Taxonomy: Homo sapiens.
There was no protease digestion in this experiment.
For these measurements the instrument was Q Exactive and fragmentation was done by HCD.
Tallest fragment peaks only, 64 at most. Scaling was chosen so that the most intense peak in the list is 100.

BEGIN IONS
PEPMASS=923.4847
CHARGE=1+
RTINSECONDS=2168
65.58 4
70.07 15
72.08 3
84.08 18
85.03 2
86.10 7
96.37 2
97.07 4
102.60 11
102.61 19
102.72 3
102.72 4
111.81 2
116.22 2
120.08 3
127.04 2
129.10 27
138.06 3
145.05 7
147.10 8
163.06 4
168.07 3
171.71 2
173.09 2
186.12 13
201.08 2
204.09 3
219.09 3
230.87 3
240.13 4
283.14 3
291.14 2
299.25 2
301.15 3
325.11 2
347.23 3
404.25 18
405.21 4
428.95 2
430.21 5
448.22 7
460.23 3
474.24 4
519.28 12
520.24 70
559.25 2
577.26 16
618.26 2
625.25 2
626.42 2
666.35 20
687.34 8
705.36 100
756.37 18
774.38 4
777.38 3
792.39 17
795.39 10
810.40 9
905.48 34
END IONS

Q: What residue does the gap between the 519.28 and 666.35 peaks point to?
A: A difference of 147.07 is observed; it matches phenylalanine (F), residue mass 147.07.

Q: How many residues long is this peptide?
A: The peptide is 8 residues long.

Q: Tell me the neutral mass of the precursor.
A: (m/z − 1.00728) × 1 = 922.477 Da.

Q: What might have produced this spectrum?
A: KEFDGKSL
Match confidence: confident, 99%

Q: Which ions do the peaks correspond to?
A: imm K-NH3 at 84.08, imm L/I at 86.10, imm F at 120.08, internal-GK at 186.12, internal-DGK at 301.15, y3 at 347.23, y4 at 404.25, b3 at 405.21, internal-FDGK at 448.22, y5 at 519.28, b4 at 520.24, b5-H2O at 559.25, b5 at 577.26, y6 at 666.35, b6-H2O at 687.34, b6 at 705.36, b7-H2O at 774.38, y7-H2O at 777.38, b7 at 792.39, y7 at 795.39, p-H2O at 905.48

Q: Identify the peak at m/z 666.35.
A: At m/z 666.35 the ion is y6, which denotes the last 6 residues (FDGKSL), charge 1+.

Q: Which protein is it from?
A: Heat shock protein HSP 90-beta (HSP90AB1, P08238), residues 526 to 533; number of other genes with the same peptide: 3.

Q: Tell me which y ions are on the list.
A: y3, y4, y5, y6 and y7.